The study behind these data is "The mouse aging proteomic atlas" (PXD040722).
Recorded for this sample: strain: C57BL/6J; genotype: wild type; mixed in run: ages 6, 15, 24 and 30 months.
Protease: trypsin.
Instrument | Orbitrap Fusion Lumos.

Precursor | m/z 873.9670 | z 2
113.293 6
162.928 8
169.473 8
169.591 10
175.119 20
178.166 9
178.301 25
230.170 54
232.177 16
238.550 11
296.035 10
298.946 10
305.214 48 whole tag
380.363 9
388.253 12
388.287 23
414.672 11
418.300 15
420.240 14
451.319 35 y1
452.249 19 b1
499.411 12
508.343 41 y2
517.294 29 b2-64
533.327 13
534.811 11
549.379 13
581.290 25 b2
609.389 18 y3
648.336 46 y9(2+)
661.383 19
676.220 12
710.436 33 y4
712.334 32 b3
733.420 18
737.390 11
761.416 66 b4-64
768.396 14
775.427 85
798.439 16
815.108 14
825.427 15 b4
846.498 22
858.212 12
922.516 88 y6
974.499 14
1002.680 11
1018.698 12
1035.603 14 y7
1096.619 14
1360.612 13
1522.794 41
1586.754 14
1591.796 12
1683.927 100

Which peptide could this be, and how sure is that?
1. [+304.2071]-M[+15.9949]EMLPDTTGK[+304.2071], 0.99

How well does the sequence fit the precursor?
Since the calculated m/z is 873.9667, the error works out to +0.3 ppm.

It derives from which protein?
Synaptopodin-2 (Synpo2, Q91YE8), residues 474 to 483.